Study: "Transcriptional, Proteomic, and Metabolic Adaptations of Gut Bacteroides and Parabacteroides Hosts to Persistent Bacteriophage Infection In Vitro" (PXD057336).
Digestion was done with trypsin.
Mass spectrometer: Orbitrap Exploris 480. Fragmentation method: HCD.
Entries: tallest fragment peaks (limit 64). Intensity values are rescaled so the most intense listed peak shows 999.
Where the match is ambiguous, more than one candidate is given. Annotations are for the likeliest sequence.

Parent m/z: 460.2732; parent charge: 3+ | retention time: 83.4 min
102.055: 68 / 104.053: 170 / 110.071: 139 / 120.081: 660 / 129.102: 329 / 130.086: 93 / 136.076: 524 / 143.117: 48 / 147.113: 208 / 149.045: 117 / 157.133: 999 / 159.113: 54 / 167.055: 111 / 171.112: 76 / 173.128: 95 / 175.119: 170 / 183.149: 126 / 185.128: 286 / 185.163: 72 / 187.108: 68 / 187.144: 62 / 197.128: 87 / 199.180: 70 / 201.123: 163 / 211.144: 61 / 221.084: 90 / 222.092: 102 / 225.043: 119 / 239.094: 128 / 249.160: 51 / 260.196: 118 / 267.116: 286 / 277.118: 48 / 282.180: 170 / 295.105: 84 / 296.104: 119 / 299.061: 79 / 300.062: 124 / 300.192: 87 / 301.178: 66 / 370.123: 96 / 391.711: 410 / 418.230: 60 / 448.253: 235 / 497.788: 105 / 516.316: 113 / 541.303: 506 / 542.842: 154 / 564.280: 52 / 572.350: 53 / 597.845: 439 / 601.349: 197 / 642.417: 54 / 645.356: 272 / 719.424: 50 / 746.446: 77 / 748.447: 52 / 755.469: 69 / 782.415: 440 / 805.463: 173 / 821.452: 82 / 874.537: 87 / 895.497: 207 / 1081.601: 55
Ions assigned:
* 175.119 = y1
* 516.316 = y4
* 645.356 = y5
* 782.415 = y6
* 391.711 = y6++
* 895.497 = y7
* 448.253 = y7++
* 497.788 = y8++
* 1081.601 = y9
* 541.303 = y9++
* 597.845 = y10++
* 185.128 = b2
* 157.133 = a2
* 159.113 = internal SV-CO
* 173.128 = internal IS-CO
* 187.108 = internal SV
* 201.123 = internal IS
* 282.180 = internal ISV-H2O
* 300.192 = internal ISV
* 102.055 = imm(E)
* 110.071 = imm(H)
Ranked matches:
  AIISVIHEVLER | 0.99
Modified residues: none | Chemical formula: C62H107N17O18 | Theoretical neutral mass: 1377.7980 Da | Precursor mass error: -0.2 ppm | Share of listed intensity explained: 48% | Backbone bonds with an ion: 8 of 11 | Neutral mass: 1377.798 Da | Residues the ladder does not order: A1-I2, V9-E11